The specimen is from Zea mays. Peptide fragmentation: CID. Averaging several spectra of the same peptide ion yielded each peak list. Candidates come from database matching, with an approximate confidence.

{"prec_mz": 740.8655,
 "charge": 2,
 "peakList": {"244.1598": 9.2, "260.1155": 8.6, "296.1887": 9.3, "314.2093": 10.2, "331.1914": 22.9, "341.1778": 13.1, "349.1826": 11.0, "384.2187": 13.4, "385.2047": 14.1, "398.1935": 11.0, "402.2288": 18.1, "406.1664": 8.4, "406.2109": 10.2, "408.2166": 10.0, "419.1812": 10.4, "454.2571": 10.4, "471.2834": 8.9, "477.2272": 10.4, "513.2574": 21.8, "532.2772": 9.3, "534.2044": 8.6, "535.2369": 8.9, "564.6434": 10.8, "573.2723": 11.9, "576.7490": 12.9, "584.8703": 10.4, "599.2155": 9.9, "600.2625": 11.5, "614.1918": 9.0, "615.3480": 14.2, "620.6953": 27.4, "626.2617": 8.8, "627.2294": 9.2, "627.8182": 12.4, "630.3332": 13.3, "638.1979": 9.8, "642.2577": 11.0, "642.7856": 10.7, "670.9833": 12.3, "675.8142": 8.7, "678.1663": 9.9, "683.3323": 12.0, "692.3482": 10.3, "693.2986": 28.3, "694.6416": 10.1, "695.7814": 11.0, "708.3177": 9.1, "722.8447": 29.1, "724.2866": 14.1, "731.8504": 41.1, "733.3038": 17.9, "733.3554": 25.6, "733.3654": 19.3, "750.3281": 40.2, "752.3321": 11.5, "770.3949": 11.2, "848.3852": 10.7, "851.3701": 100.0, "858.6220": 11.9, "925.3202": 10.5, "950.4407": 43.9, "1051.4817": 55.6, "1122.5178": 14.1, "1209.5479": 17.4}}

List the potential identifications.
ISASATVTGGTEGSSR (prob. 0.99)

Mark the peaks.
244.1598 is a3; 260.1155 is internal-SAT; 341.1778 is b4-H2O; 513.2574 is b6-H2O; 535.2369 is y5; 630.3332 is b7; 693.2986 is y7; 731.8504 is p-H2O^2; 733.3038 is y8-NH3; 750.3281 is y8; 770.3949 is b9-H2O; 851.3701 is y9; 950.4407 is y10; 1051.4817 is y11; 1122.5178 is y12; 1209.5479 is y13

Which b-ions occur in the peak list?
b7.